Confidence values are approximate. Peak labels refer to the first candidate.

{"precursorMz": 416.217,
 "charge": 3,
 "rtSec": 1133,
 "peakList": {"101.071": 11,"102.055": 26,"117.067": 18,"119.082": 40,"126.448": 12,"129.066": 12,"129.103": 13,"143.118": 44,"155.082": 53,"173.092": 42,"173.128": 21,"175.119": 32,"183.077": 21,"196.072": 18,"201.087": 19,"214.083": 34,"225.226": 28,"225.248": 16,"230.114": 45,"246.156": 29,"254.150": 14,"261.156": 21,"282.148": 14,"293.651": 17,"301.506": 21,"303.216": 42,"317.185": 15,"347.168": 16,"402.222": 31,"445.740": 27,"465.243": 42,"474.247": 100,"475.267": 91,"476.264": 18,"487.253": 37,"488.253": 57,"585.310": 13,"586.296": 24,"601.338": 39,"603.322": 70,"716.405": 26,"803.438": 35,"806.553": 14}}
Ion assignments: {"y(2)": 303.216, "y(4)": 475.267, "y(5)": 603.322, "y(6)": 716.405, "y(7)": 803.438, "y(7)^2+": 402.222, "y(8)^2+": 445.740, "y(9)^2+": 474.247, "b(2)": 201.087, "y(1)-18": 129.103, "y(5)-18": 585.310, "y(5)-17": 586.296, "y(5)-17^2+": 293.651, "y(9)-18^2+": 465.243, "b(2)-18": 183.077, "b(3)-18": 282.148, "a(1)": 102.055, "a(2)": 173.092, "immonium Q": 101.071}
Interpretation: EAVGSSLQGDRK
Assignment confidence: 0.99
Alternatives: none close
Modifications: none; Elemental formula: C50H87N17O20; Matched intensity: 50%; Bond coverage: 8 of 11; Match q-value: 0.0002

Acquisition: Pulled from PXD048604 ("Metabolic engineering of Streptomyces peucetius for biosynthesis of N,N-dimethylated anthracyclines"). Origin (species): Streptomyces peucetius subsp. caesius. Enzyme: trypsin. Fragment spectra were generated by HCD and measured on Q Exactive HF.